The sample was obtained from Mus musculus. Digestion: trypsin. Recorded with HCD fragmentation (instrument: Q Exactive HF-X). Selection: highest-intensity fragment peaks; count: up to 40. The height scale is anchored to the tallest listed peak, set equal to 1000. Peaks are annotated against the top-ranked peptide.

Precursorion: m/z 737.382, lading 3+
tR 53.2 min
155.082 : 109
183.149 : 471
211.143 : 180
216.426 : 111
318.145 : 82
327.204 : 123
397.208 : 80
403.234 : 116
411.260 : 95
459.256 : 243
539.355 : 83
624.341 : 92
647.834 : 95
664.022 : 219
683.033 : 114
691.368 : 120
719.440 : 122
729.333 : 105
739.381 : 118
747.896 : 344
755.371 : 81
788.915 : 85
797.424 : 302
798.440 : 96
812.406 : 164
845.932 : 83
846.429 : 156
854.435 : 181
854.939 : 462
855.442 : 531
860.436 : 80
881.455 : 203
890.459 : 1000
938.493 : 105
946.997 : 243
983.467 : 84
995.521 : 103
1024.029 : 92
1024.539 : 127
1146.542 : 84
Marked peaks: 155.082 = int(GP) | 183.149 = int(PI-CO) | 211.143 = int(PI) | 318.145 = b(3)+ | 397.208 = int(PIAD) | 459.256 = y(7)++ | 647.834 = y(10)++ | 664.022 = y(17)+++ | 739.381 = y(12)-NH3++ | 747.896 = y(12)++ | 788.915 = y(13)-NH3++ | 797.424 = y(13)++ | 845.932 = y(14)-H2O++ | 846.429 = y(14)-NH3++ | 854.939 = y(14)++ | 855.442 = y(14)++ iso1 | 881.455 = y(15)-H2O++ | 890.459 = y(15)++ | 938.493 = y(16)-NH3++ | 946.997 = y(16)++ | 995.521 = y(17)++ | 1024.029 = y(18)++ | 1024.539 = y(18)++ iso1
Peptide call: YGPIADVSIVYDQQSRRSR - secure, 99%
Backbone bonds with an ion: 9 of 18 | Source protein: Transformer-2 protein homolog beta (Tra2b, P62996) | Location: 141-159 | Measured neutral mass: 2209.124 Da | Order taken from the database: S8-I9, V10-D12, Q13-R19